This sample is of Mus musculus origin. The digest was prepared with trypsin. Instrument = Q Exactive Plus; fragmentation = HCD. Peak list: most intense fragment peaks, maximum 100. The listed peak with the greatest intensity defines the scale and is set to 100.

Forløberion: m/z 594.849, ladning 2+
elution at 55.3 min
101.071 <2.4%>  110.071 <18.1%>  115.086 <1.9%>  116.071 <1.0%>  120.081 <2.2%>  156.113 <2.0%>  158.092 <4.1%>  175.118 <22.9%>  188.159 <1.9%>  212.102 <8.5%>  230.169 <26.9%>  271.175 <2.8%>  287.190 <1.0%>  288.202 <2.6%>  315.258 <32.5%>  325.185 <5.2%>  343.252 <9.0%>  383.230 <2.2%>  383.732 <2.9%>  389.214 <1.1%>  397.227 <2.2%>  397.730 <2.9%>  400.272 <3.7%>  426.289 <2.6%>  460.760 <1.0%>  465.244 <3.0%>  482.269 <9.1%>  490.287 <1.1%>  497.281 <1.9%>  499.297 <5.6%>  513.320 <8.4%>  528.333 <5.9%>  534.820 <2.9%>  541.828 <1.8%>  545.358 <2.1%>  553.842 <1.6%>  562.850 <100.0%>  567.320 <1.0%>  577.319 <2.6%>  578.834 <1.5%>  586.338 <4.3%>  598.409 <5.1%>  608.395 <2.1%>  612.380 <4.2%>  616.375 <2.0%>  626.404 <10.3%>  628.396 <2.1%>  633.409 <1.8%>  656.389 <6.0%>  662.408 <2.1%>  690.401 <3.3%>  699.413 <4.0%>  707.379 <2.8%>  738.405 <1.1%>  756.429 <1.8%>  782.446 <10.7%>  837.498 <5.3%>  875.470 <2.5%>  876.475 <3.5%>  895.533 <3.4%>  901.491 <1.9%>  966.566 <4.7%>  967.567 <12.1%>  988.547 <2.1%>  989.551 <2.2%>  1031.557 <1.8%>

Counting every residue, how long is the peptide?
Its length is 8 residues.

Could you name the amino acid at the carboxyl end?
That is arginine (R).

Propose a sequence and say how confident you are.
- (tmt)-IM(ox)SIPNLR - 0.99

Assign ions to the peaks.
y1-NH3 (158.092), y1 (175.118), whole tag (230.169), y2-NH3 (271.175), y2 (288.202), a1 (315.258), internal IPN (325.185), b1 (343.252), b2-CH4SO (426.289), y4-NH3 (482.269), b2 (490.287), y4 (499.297), b3-CH4SO (513.320), precursor-CH4SO 2+ (562.850), b3 (577.319), precursor-NH3 2+ (586.338), y5 (612.380), b4-CH4SO (626.404), a4 (662.408), b4 (690.401), y6 (699.413), y7-CH4SO (782.446), b6-CH4SO (837.498), b6 (901.491)

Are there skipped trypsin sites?
No missed sites.